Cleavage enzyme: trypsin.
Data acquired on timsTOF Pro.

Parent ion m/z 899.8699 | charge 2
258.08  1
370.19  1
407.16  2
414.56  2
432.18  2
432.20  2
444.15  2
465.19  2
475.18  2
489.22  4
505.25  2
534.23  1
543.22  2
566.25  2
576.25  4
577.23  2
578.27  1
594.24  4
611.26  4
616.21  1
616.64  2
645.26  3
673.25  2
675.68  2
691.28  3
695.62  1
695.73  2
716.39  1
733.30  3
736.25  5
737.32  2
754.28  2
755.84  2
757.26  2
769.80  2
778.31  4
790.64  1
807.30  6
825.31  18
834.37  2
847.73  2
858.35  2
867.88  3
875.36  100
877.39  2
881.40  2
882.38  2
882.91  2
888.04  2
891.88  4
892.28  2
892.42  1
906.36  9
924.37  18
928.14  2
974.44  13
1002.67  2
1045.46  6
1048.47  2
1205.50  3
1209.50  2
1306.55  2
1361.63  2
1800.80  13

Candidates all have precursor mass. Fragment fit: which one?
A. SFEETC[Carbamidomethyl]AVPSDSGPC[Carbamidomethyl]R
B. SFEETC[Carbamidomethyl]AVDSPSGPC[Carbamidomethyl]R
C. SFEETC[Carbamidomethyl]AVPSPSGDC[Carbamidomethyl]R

A, namely SFEETC[Carbamidomethyl]AVPSDSGPC[Carbamidomethyl]R.

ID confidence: 0.99
Fragment assignments: 432.20 = y3 +PC[Carbamidomethyl]R, 489.22 = y4 +G, 576.25 = y5 +S, 691.28 = y6 +D, 778.31 = y7 +S, 875.36 = y8 +P, 974.44 = y9 +V, 1045.46 = y10 +A, 1205.50 = y11 +C[Carbamidomethyl], 1306.55 = y12 +T, 594.24 = b5, 754.28 = b6 +C[Carbamidomethyl], 825.31 = b7 +A, 924.37 = b8 +V, 858.35 = y8-NH3, 645.26 = y12-NH3++, 475.18 = b4-H2O, 736.25 = b6-H2O, 807.30 = b7-H2O, 906.36 = b8-H2O, 566.25 = a5